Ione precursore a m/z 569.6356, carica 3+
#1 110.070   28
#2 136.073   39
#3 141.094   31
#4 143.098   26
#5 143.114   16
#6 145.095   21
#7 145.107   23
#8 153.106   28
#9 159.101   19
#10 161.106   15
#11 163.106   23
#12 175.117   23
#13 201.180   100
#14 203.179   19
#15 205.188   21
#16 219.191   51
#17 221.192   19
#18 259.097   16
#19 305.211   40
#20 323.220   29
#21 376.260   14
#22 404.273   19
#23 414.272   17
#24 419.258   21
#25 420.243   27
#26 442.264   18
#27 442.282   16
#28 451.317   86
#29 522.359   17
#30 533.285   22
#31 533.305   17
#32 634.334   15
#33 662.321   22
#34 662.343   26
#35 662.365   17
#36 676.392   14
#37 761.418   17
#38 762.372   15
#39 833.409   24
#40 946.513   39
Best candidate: [iTRAQ8plex]-NNEVLAEEISER
Certainty: very likely, 90%
Modified residues: an iTRAQ 8-plex tag on the N-terminus; Molecular formula: C64[13C]7H119N20[15N]O27; Monoisotopic mass: 1705.8789 Da; Bond coverage: 6 of 11; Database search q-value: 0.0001; Measured neutral mass: 1705.885 Da; Order taken from the database: E7-R12
Identified fragments: b1 at 419.258; b2 at 533.305; b3 at 662.343; b4 at 761.418; y6 at 762.372; y7 at 833.409

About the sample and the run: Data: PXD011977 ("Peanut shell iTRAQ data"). Source organism: Arachis hypogaea. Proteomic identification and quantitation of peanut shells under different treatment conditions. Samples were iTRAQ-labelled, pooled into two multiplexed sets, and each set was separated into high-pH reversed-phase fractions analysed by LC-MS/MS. Conditions of this sample: run type: fraction series; material: shell; extract: high-pH reversed-phase peptide fraction; itraq channels: mixed treatment conditions. Digestion of the proteins employed trypsin. Instrument | TripleTOF 5600.